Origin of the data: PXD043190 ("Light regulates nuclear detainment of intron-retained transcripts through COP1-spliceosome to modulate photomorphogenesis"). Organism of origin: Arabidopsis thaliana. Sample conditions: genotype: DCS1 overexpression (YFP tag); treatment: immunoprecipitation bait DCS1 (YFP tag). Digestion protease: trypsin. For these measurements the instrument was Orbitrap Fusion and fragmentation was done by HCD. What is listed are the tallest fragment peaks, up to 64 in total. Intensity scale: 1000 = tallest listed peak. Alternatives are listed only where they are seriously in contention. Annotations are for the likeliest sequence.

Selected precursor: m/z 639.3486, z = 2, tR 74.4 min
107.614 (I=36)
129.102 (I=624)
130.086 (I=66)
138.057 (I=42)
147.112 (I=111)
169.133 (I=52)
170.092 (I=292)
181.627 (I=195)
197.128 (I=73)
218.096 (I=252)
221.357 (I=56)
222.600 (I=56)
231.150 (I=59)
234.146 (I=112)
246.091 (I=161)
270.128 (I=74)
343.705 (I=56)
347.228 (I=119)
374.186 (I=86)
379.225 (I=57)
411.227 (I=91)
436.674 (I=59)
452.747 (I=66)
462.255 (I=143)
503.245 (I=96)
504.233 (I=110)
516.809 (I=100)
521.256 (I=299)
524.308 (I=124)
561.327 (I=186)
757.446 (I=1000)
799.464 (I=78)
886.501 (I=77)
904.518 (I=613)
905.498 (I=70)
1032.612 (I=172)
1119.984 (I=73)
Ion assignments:
129.10: y1-H2O
130.09: y1-NH3
147.11: y1
169.13: int PV-CO
197.13: int PV
218.10: a2
234.15: y2
246.09: b2
347.23: y3
374.19: b3
379.23: y7^2+
411.23: int PVVD
462.26: y4
503.25: b4-H2O
504.23: b4-NH3
516.81: y9^2+
521.26: b4
524.31: int PVVDL
561.33: y5
757.45: y7
886.50: y8-H2O
904.52: y8
1032.61: y9
Peptide call: NMKFPVVDLSK - 0.99
Theoretical neutral mass: 1276.6849 Da; Mass error: -1.8 ppm; Backbone bonds with an ion: 8 of 10; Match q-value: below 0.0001; Residues whose order the peaks leave open: N1-M2, P5-V6